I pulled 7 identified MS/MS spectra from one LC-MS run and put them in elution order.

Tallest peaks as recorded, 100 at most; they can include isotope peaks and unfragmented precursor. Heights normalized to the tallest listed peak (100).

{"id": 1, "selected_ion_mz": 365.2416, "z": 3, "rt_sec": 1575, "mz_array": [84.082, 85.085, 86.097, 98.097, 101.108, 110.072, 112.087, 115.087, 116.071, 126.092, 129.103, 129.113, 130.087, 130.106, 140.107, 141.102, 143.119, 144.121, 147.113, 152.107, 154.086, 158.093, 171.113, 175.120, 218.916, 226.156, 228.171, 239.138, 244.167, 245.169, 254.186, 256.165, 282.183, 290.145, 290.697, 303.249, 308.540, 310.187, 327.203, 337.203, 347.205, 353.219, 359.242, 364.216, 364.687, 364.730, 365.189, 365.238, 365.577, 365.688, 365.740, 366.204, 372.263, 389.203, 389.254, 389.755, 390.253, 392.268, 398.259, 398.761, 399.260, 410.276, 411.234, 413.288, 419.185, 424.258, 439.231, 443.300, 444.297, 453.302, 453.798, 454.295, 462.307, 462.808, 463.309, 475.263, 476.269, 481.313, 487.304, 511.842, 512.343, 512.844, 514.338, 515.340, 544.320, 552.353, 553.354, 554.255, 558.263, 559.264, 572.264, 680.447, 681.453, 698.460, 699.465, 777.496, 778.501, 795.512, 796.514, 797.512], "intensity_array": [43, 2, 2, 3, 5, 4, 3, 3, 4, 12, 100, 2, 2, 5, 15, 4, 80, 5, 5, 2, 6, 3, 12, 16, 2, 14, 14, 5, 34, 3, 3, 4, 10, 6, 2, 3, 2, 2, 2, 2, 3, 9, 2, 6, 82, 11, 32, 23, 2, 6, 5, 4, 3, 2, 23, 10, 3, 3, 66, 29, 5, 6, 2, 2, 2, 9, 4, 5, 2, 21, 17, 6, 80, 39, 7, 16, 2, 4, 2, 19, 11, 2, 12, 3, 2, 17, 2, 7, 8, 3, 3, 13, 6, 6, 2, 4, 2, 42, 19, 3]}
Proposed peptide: AVKPK[Propionyl]AAKPK [fairly confident]
Molecular formula: C51H92N14O12 | Calculated mass: 1092.7019 Da | Matched intensity: 65% | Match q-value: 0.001
Ion assignments:
m/z 84.082: imm(K-NH3)
m/z 85.085: imm(K-NH3) isotope
m/z 101.108: imm(K)
m/z 129.103: y1-H2O
m/z 130.087: y1-NH3
m/z 130.106: y1-H2O isotope
m/z 141.102: b3-H2O++
m/z 143.119: a2
m/z 144.121: a2 isotope
m/z 147.113: y1
m/z 171.113: b2
m/z 226.156: y2-H2O
m/z 228.171: int VK
m/z 244.167: y2
m/z 245.169: y2 isotope
m/z 256.165: int K[Propionyl]A
m/z 282.183: b3-NH3
m/z 290.697: b5++
m/z 308.540: y8+++
m/z 327.203: int K[Propionyl]AA
m/z 353.219: b7-NH3++
m/z 359.242: parent-H2O+++
m/z 372.263: y3
m/z 398.259: y7++
m/z 398.761: y7++ isotope
m/z 399.260: y7++ 2nd isotope
m/z 410.276: int KPK[Propionyl]
m/z 424.258: int PK[Propionyl]AA
m/z 443.300: y4
m/z 453.798: y8-NH3++
m/z 462.307: y8++
m/z 462.808: y8++ isotope
m/z 463.309: y8++ 2nd isotope
m/z 481.313: int KPK[Propionyl]A
m/z 511.842: y9++
m/z 512.343: y9++ isotope
m/z 512.844: y9++ 2nd isotope
m/z 514.338: y5
m/z 515.340: y5 isotope
m/z 552.353: int PK[Propionyl]AAK
m/z 553.354: int PK[Propionyl]AAK isotope
m/z 698.460: y6
m/z 699.465: y6 isotope
m/z 795.512: y7
m/z 796.514: y7 isotope
m/z 797.512: y7 2nd isotope

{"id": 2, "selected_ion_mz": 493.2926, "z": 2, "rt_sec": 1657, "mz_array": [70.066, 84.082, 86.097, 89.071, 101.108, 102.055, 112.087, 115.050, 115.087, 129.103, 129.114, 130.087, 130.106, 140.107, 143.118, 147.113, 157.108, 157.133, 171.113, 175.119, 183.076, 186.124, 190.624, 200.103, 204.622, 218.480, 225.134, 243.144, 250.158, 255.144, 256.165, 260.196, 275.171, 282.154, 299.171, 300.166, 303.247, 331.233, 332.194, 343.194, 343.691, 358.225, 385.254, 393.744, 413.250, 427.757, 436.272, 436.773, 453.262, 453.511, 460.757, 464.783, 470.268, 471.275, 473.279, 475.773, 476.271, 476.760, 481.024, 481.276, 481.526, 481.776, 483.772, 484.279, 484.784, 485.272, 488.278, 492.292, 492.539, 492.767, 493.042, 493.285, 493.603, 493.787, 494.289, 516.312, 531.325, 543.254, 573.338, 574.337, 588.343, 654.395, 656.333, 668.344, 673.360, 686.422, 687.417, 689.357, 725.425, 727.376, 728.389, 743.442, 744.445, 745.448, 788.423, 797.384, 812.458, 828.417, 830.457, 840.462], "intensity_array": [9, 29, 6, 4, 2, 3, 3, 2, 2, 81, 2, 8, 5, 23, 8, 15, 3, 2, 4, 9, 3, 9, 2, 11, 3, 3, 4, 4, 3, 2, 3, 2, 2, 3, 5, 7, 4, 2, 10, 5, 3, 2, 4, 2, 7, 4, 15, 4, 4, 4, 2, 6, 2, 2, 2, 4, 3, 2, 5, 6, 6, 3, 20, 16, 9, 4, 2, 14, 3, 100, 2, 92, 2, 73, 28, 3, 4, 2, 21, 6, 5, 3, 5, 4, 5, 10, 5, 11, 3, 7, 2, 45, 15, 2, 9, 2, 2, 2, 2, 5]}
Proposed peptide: GGKGLGK[Propionyl]GGAK [fairly confident]
Molecular formula: C42H76N14O13 | Calculated mass: 984.5716 Da | Matched intensity: 35% | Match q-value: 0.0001
Ion assignments:
m/z 84.082: imm(K-NH3)
m/z 86.097: imm(L/I)
m/z 101.108: imm(K)
m/z 115.050: b2
m/z 129.103: y1-H2O
m/z 130.087: y1-NH3
m/z 130.106: y1-H2O isotope
m/z 147.113: y1
m/z 225.134: b3-H2O
m/z 243.144: b3
m/z 275.171: y3
m/z 282.154: b4-H2O
m/z 299.171: int GK[Propionyl]G
m/z 300.166: b4
m/z 332.194: y4
m/z 385.254: a5
m/z 413.250: b5
m/z 427.757: y9-NH3++
m/z 436.272: y9++
m/z 436.773: y9++ isotope
m/z 464.783: y10++
m/z 470.268: b6
m/z 516.312: y5
m/z 573.338: y6
m/z 574.337: y6 isotope
m/z 654.395: b7
m/z 686.422: y7
m/z 743.442: y8
m/z 744.445: y8 isotope
m/z 745.448: y8 2nd isotope

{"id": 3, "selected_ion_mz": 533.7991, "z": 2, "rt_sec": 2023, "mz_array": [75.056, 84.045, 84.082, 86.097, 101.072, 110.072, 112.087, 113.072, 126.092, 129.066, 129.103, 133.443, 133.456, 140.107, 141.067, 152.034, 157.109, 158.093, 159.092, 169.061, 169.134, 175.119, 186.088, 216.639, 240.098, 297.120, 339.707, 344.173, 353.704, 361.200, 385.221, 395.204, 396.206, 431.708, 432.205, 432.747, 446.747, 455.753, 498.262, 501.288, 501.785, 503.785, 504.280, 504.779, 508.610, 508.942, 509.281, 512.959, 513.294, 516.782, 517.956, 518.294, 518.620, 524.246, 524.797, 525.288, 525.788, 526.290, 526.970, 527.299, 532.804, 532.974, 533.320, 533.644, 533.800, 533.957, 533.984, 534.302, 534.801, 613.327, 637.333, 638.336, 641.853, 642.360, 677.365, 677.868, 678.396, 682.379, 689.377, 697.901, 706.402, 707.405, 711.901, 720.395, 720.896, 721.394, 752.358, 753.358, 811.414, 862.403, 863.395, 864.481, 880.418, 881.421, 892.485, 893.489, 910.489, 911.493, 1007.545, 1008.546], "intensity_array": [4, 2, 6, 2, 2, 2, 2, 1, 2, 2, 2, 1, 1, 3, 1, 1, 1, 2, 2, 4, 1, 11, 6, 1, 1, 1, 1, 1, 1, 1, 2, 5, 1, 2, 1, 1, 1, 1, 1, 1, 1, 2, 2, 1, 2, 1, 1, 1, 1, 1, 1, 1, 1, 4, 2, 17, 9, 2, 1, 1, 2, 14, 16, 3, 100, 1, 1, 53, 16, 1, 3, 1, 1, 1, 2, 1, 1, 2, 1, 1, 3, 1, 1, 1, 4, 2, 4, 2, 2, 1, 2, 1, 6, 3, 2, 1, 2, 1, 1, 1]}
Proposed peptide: RVEK[Propionyl]HWR [fairly confident]
Molecular formula: C48H75N17O11 | Calculated mass: 1065.5832 Da | Matched intensity: 61% | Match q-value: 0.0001
Ion assignments:
m/z 84.045: imm(E-H2O)
m/z 110.072: imm(H)
m/z 112.087: imm(R-NH3)
m/z 157.109: y1-H2O
m/z 158.093: y1-NH3
m/z 159.092: imm(W)
m/z 175.119: y1
m/z 344.173: y2-NH3
m/z 353.704: b5++
m/z 361.200: y2
m/z 385.221: b3
m/z 446.747: b6++
m/z 455.753: y6++
m/z 498.262: y3
m/z 524.797: parent-H2O++
m/z 525.288: parent-NH3++
m/z 525.788: parent-NH3++ isotope
m/z 526.290: parent-NH3++ 2nd isotope
m/z 533.800: parent++
m/z 534.302: parent++ isotope
m/z 534.801: parent++ 2nd isotope
m/z 682.379: y4
m/z 689.377: b5-NH3
m/z 706.402: b5
m/z 707.405: b5 isotope
m/z 811.414: y5
m/z 892.485: b6
m/z 893.489: b6 isotope
m/z 910.489: y6
m/z 911.493: y6 isotope

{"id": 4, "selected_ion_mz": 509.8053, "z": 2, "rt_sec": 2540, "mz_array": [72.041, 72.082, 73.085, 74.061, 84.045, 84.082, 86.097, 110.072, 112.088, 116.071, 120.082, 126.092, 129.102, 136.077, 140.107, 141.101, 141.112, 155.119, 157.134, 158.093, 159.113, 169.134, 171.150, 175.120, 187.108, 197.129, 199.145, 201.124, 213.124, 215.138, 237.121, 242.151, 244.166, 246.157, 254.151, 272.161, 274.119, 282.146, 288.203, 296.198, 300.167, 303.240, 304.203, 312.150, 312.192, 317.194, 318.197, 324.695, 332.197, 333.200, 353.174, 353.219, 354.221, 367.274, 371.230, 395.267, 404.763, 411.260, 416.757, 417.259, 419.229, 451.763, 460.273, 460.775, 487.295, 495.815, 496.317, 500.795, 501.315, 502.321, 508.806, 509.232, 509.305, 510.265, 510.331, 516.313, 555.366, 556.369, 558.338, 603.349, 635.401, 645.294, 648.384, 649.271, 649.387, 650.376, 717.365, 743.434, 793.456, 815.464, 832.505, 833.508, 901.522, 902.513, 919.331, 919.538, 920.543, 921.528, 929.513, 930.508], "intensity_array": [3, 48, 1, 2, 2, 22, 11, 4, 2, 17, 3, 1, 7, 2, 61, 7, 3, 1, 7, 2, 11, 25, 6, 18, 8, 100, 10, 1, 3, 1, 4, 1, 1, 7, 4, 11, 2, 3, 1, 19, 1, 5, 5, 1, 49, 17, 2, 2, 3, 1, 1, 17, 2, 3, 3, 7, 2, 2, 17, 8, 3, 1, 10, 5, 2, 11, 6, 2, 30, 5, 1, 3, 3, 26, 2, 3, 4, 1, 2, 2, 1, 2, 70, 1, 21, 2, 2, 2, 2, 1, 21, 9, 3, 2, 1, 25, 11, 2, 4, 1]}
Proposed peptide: VSK[Propionyl]FK[Propionyl]AAR [fairly confident]
Molecular formula: C47H79N13O12 | Calculated mass: 1017.5971 Da | Matched intensity: 46% | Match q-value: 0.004
Ion assignments:
m/z 72.082: imm(V)
m/z 73.085: imm(V) isotope
m/z 112.088: imm(R-NH3)
m/z 120.082: imm(F)
m/z 158.093: y1-NH3
m/z 159.113: a2
m/z 175.120: y1
m/z 187.108: b2
m/z 244.166: int SK[Propionyl]-CO
m/z 246.157: y2
m/z 254.151: int SK[Propionyl]-H2O
m/z 272.161: int SK[Propionyl]
m/z 300.167: y3-NH3
m/z 304.203: int K[Propionyl]F-CO
m/z 317.194: y3
m/z 318.197: y3 isotope
m/z 324.695: y5++
m/z 332.197: int K[Propionyl]F
m/z 333.200: int K[Propionyl]F isotope
m/z 353.219: b3-H2O
m/z 354.221: b3-H2O isotope
m/z 371.230: b3
m/z 416.757: y6++
m/z 417.259: y6++ isotope
m/z 419.229: int SK[Propionyl]F
m/z 451.763: y7-NH3++
m/z 460.273: y7++
m/z 460.775: y7++ isotope
m/z 501.315: y4
m/z 502.321: y4 isotope
m/z 603.349: int SK[Propionyl]FK[Propionyl]
m/z 648.384: y5
m/z 649.387: y5 isotope
m/z 832.505: y6
m/z 833.508: y6 isotope
m/z 901.522: y7-H2O
m/z 902.513: y7-NH3
m/z 919.538: y7
m/z 920.543: y7 isotope

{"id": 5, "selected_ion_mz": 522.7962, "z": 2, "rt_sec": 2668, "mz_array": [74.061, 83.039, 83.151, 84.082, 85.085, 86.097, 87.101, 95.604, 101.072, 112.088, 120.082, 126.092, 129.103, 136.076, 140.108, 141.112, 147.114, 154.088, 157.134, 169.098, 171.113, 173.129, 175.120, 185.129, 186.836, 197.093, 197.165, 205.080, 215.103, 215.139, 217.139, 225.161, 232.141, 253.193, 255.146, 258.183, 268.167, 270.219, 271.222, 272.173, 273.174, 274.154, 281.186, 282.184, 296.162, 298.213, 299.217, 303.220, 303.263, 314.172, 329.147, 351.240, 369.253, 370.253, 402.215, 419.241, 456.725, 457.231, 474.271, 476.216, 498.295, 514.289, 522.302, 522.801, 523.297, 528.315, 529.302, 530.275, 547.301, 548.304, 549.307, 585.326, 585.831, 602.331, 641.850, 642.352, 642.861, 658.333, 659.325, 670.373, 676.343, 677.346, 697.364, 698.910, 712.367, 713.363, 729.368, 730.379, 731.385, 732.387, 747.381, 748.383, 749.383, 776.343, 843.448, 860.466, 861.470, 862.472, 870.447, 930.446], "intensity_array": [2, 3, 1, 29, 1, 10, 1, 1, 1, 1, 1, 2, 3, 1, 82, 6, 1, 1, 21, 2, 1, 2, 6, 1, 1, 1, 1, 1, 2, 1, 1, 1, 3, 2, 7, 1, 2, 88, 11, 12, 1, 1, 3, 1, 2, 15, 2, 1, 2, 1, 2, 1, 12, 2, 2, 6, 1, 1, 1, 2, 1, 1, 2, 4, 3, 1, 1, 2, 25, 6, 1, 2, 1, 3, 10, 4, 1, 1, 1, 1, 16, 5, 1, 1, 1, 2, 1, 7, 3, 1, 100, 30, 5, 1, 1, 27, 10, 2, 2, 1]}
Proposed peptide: K[Propionyl]LAEQFPR [fairly confident]
Molecular formula: C48H77N13O13 | Calculated mass: 1043.5764 Da | Matched intensity: 67% | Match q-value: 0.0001
Ion assignments:
m/z 86.097: imm(L/I)
m/z 87.101: imm(L/I) isotope
m/z 101.072: imm(Q)
m/z 112.088: imm(R-NH3)
m/z 120.082: imm(F)
m/z 157.134: a1
m/z 175.120: y1
m/z 185.129: int LA
m/z 255.146: y2-NH3
m/z 270.219: a2
m/z 271.222: a2 isotope
m/z 272.173: y2
m/z 273.174: y2 isotope
m/z 274.154: y4++
m/z 281.186: b2-NH3
m/z 296.162: int LAE-H2O
m/z 298.213: b2
m/z 299.217: b2 isotope
m/z 314.172: int LAE
m/z 329.147: int AEQ
m/z 351.240: b3-H2O
m/z 369.253: b3
m/z 370.253: b3 isotope
m/z 402.215: y3-NH3
m/z 419.241: y3
m/z 476.216: int AEQF
m/z 498.295: b4
m/z 514.289: parent-NH3++
m/z 530.275: y4-NH3
m/z 547.301: y4
m/z 548.304: y4 isotope
m/z 549.307: y4 2nd isotope
m/z 658.333: y5-H2O
m/z 676.343: y5
m/z 677.346: y5 isotope
m/z 729.368: y6-H2O
m/z 747.381: y6
m/z 748.383: y6 isotope
m/z 749.383: y6 2nd isotope
m/z 860.466: y7
m/z 861.470: y7 isotope
m/z 862.472: y7 2nd isotope

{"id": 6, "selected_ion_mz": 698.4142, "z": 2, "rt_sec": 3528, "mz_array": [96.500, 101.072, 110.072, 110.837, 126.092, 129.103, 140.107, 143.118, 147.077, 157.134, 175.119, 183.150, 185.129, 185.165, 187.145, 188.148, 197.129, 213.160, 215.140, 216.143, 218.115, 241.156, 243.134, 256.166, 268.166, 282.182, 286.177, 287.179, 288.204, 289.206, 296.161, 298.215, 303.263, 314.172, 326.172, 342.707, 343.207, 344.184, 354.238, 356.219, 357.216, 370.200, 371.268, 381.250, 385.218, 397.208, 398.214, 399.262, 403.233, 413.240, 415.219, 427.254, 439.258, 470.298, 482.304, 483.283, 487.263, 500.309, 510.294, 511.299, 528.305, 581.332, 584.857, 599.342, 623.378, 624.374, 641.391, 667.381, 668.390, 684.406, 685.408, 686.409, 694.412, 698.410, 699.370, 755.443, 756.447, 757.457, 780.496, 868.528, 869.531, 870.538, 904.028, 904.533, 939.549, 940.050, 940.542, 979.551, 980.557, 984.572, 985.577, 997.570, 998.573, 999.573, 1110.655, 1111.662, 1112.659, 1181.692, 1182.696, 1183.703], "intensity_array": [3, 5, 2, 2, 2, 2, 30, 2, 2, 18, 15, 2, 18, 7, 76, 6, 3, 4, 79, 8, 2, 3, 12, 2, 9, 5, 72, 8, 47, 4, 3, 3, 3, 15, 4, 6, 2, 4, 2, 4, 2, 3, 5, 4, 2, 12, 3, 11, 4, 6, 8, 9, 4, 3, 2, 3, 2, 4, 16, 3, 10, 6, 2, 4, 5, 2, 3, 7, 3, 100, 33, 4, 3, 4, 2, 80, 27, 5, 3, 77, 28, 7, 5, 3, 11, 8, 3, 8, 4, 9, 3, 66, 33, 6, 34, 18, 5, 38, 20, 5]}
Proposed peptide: TLALELAPK[Propionyl]DIR [fairly confident]
Molecular formula: C63H110N16O19 | Calculated mass: 1394.8133 Da | Matched intensity: 85% | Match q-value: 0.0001
Ion assignments:
m/z 157.134: int LA-CO
m/z 175.119: y1
m/z 185.129: int LA
m/z 187.145: a2
m/z 188.148: a2 isotope
m/z 197.129: b2-H2O
m/z 215.140: b2
m/z 216.143: b2 isotope
m/z 243.134: int LE
m/z 268.166: b3-H2O
m/z 282.182: int PK[Propionyl]
m/z 286.177: b3
m/z 287.179: b3 isotope
m/z 288.204: y2
m/z 289.206: y2 isotope
m/z 296.161: int ALE-H2O
m/z 298.215: int LAL
m/z 314.172: int ALE
m/z 356.219: int LEL
m/z 371.268: a4
m/z 381.250: b4-H2O
m/z 385.218: y3-H2O
m/z 397.208: int PK[Propionyl]D
m/z 398.214: int PK[Propionyl]D isotope
m/z 399.262: b4
m/z 403.233: y3
m/z 413.240: int K[Propionyl]DI
m/z 427.254: int LALE
m/z 500.309: a5
m/z 510.294: b5-H2O
m/z 511.299: b5-H2O isotope
m/z 528.305: b5
m/z 623.378: b6-H2O
m/z 641.391: b6
m/z 667.381: y5-NH3
m/z 668.390: y5-NH3 isotope
m/z 684.406: y5
m/z 685.408: y5 isotope
m/z 686.409: y5 2nd isotope
m/z 694.412: b7-H2O
m/z 755.443: y6
m/z 756.447: y6 isotope
m/z 868.528: y7
m/z 869.531: y7 isotope
m/z 870.538: y7 2nd isotope
m/z 979.551: y8-H2O
m/z 980.557: y8-H2O isotope
m/z 997.570: y8
m/z 998.573: y8 isotope
m/z 999.573: y8 2nd isotope
m/z 1110.655: y9
m/z 1111.662: y9 isotope
m/z 1112.659: y9 2nd isotope
m/z 1181.692: y10
m/z 1182.696: y10 isotope
m/z 1183.703: y10 2nd isotope

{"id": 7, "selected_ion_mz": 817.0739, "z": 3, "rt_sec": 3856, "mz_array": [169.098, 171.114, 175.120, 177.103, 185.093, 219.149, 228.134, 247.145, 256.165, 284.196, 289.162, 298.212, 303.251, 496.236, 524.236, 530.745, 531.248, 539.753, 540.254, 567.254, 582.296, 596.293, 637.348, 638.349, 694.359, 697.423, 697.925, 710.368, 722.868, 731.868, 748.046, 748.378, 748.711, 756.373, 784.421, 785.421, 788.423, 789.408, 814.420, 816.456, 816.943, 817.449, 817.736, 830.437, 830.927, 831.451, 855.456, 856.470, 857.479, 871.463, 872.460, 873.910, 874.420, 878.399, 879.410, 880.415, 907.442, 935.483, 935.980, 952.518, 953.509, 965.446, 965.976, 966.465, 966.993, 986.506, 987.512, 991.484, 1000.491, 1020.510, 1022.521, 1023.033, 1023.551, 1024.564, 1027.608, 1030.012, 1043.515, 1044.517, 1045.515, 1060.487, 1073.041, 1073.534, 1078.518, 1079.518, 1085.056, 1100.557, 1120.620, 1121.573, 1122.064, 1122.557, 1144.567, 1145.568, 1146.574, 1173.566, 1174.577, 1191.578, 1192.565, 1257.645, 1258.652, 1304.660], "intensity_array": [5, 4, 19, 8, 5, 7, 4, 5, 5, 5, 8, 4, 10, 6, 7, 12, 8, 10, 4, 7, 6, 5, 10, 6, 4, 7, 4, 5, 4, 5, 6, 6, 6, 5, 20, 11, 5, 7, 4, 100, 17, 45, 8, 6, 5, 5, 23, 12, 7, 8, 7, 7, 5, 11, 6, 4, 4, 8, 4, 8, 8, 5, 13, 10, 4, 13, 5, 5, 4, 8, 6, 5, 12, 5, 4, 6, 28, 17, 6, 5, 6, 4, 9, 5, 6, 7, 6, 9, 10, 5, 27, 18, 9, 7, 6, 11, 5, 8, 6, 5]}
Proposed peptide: IGPQHQAGSDSLLTGMAFFK[Propionyl]MR at M+1 [fairly confident]
Molecular formula: C108H170N30O31S2 | Calculated mass: 2447.2090 Da | Matched intensity: 36% | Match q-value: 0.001
Ion assignments:
m/z 171.114: b2
m/z 175.120: y1
m/z 496.236: b10++
m/z 530.745: b11-H2O++
m/z 531.248: b11-H2O++ isotope
m/z 539.753: b11++
m/z 540.254: b11++ isotope
m/z 596.293: b12++
m/z 637.348: y4
m/z 638.349: y4 isotope
m/z 694.359: b14-H2O++
m/z 722.868: b15-H2O++
m/z 731.868: b15++
m/z 784.421: y5
m/z 785.421: y5 isotope
m/z 789.408: b8
m/z 855.456: y6
m/z 986.506: y7
m/z 987.512: y7 isotope
m/z 1043.515: y8
m/z 1044.517: y8 isotope
m/z 1045.515: y8 2nd isotope
m/z 1060.487: b11-H2O
m/z 1144.567: y9
m/z 1145.568: y9 isotope
m/z 1146.574: y9 2nd isotope
m/z 1173.566: b12-H2O
m/z 1174.577: b12-H2O isotope
m/z 1191.578: b12
m/z 1257.645: y10
m/z 1258.652: y10 isotope
m/z 1304.660: b13

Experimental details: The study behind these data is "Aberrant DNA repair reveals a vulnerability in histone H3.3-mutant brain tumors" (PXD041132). Organism(s): Homo sapiens. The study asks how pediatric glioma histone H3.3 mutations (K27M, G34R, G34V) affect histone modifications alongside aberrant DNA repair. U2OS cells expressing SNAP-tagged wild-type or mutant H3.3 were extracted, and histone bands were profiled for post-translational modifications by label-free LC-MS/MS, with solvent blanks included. Conditions of this sample: strain: U2OS; material: cells (histone gel bands from total extract). The digestion used trypsin. Instrument = Q Exactive HF; fragmentation = HCD.